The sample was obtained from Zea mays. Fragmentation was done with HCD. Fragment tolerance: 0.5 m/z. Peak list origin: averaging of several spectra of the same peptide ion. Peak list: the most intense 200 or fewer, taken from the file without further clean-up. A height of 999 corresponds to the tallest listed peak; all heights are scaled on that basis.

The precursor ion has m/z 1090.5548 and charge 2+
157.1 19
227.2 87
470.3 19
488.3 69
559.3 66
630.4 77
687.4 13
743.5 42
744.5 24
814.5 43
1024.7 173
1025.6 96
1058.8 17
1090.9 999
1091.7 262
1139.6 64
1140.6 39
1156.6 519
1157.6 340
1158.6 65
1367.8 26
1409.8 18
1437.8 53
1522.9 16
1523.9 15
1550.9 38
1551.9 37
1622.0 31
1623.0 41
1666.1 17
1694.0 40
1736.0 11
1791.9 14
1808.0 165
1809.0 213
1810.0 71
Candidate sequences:
1) RLYPGGSYFDPLALAADPEK	90%
Chemical formula: C101H150N24O30
Theoretical neutral mass: 2179.0950 Da
Bonds covered: 8 of 19
Annotated peaks:
y4-18: 470.3
y4: 488.3
y5: 559.3
y6: 630.4
y7: 743.5
y7+i: 744.5
y8: 814.5
y10: 1024.7
y10+i: 1025.6
y11: 1139.6
y11+i: 1140.6
b10: 1156.6
b10+i: 1157.6
a13: 1409.8
b13: 1437.8
a14: 1522.9
b14: 1550.9
b14+i: 1551.9
b15: 1622.0
b17: 1808.0
b17+i: 1809.0